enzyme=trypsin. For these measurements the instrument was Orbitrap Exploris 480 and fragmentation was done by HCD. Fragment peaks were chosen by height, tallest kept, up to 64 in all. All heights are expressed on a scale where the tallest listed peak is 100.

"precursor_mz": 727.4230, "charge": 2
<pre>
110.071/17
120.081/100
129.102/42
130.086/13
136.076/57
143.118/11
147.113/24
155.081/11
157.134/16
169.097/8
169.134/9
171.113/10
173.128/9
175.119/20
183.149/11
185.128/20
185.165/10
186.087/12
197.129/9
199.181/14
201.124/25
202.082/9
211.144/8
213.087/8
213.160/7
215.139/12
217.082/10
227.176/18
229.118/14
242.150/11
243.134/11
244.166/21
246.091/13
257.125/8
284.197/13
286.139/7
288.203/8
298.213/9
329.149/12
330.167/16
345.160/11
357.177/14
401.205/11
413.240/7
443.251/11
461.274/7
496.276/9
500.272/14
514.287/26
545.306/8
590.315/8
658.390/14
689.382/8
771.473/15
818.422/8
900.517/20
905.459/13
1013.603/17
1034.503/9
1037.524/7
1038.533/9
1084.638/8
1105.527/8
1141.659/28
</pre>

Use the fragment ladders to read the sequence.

The neutral mass is 1452.831 Da for the 2+ precursor at m/z 727.4230.

y ladder from the C-terminus, baseline water + proton = 19.018:
y1 175.119: +156.101 = R
y2 288.203: +113.084 = L/I
y4 545.306: +257.103 = a gap (could be A + W, or C(+57.02) + P, or E + Q, in either order)
y5 658.390: +113.084 = L/I
y6 771.473: +113.083 = L/I
y7 900.517: +129.044 = E
y8 1013.603: +113.086 = L/I
y9 1084.638: +71.035 = A
y10 1141.659: +57.021 = G
From: last y ion; to: whole peptide (MH+); difference: 312.18 = an unread stretch

Together the steps give <312.18>GALELL<257.103>LR, with each open stretch written as its mass. L stands for leucine or isoleucine, which have the same mass.

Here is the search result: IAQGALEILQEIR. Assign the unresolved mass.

312.18 = IAQ (calculated 312.180)
257.103 = QE (calculated 257.101)
Peptide mass: 1452.830 Da (calculated).

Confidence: 99%
Ion assignments:
m/z 157.134: a2
m/z 175.119: y1
m/z 185.128: b2
m/z 288.203: y2
m/z 545.306: y4
m/z 658.390: y5
m/z 771.473: y6
m/z 900.517: y7
m/z 1013.603: y8
m/z 1084.638: y9
m/z 1141.659: y10